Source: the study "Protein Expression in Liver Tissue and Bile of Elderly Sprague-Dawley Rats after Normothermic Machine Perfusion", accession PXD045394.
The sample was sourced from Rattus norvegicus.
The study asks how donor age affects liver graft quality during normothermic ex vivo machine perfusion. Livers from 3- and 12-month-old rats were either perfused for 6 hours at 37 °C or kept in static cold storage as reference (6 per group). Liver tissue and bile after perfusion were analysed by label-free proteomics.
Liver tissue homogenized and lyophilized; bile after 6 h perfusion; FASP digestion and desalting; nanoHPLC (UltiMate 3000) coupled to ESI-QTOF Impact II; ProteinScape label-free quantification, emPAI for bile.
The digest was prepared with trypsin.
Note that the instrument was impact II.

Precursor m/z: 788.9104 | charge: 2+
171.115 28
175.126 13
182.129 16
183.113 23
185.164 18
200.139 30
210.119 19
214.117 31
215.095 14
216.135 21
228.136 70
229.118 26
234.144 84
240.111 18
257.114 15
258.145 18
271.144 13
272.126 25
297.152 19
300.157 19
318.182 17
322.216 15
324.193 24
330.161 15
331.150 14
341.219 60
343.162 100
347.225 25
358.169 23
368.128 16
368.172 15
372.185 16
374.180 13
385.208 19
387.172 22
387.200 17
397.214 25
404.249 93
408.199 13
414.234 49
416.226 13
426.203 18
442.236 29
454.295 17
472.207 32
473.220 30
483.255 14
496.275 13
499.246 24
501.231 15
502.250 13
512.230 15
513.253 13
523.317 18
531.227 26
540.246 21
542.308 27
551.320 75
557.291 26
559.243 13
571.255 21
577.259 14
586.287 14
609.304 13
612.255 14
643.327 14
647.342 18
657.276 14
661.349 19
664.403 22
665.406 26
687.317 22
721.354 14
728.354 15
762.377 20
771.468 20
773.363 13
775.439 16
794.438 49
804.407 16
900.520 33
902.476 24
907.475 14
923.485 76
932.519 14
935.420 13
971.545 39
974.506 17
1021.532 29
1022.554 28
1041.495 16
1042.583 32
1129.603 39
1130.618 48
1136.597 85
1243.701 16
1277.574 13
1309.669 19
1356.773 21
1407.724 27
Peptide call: GLGDVNVEELFGISK
Confidence: almost certain, 99%
PTMs: none | Chemical formula: C70H113N17O24 | Calculated monoisotopic mass: 1575.8144 Da | Error: -5.2 ppm | Backbone bonds with an ion: 9 of 14 | Source protein: Phosphoenolpyruvate carboxykinase, cytosolic [GTP] (Pck1, P07379) | Precursor neutral mass: 1575.806 Da | Order taken from the database: G1-L2, N6-E9, S14-K15
What each peak is: 171.115 b2; 200.139 a3; 216.135 y2-H2O; 228.136 b3; 234.144 y2; 258.145 int. GIS; 272.126 int. GDV; 318.182 int. LFG; 343.162 b4; 347.225 y3; 385.208 int. LGDV; 404.249 y4; 414.234 a5; 442.236 b5; 472.207 int. NVEE; 551.320 y5; 664.403 y6; 775.439 y7-H2O